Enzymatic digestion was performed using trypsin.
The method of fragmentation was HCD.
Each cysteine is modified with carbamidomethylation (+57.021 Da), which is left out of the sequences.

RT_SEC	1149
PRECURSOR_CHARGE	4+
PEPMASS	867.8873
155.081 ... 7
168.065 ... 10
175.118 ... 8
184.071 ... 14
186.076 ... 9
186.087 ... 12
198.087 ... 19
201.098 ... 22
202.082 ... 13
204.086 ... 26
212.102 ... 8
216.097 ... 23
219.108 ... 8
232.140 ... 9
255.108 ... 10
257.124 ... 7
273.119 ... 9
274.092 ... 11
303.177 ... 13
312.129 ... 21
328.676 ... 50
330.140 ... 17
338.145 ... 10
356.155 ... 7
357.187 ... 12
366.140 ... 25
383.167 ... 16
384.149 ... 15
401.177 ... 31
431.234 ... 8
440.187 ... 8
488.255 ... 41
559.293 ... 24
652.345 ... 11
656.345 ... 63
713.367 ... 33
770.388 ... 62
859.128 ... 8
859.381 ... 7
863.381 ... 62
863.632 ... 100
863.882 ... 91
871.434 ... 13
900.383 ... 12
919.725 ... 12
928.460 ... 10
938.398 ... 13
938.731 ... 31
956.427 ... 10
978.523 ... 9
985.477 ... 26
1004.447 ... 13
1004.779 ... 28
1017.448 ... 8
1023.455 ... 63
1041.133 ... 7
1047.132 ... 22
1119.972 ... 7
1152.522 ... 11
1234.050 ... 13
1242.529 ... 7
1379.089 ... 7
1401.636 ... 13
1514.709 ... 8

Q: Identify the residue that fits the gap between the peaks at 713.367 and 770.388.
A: gap=57.021; residue=glycine (G); residue mass=57.021

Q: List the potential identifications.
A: GGSQAGGSGSAGQYGSDQQHHLGSGSGAGGTGGPAGQAGR
Estimated probability: 99%

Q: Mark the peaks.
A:
- 155.081: int(GP)
- 175.118: y1
- 184.071: b3-H2O
- 186.087: int(GQ)
- 198.087: int(SQ-H2O)
- 202.082: b3
- 212.102: int(GGP)
- 216.097: int(SQ)
- 232.140: y2
- 255.108: int(GSQ-H2O)
- 257.124: int(QQ)
- 273.119: int(GSQ)
- 303.177: y3
- 312.129: b4-H2O
- 328.676: y7++
- 330.140: b4
- 357.187: y8++
- 383.167: b5-H2O
- 384.149: b5-NH3
- 401.177: b5
- 431.234: y4
- 440.187: b6-H2O
- 488.255: y5
- 559.293: y6
- 656.345: y7
- 713.367: y8
- 770.388: y9
- 863.381: precursor-H2O++++
- 863.632: precursor-NH3++++
- 863.882: precursor-NH3++++ 13C
- 871.434: y10
- 900.383: b31+++
- 928.460: y11
- 938.398: b33+++
- 938.731: b33+++ 13C
- 956.427: y32+++
- 985.477: y12
- 1004.447: y34+++
- 1004.779: y34+++ 13C
- 1023.455: y35+++
- 1047.132: y36+++
- 1152.522: y26++
- 1234.050: y27++
- 1242.529: b28++
- 1401.636: y18

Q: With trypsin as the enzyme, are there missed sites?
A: Zero.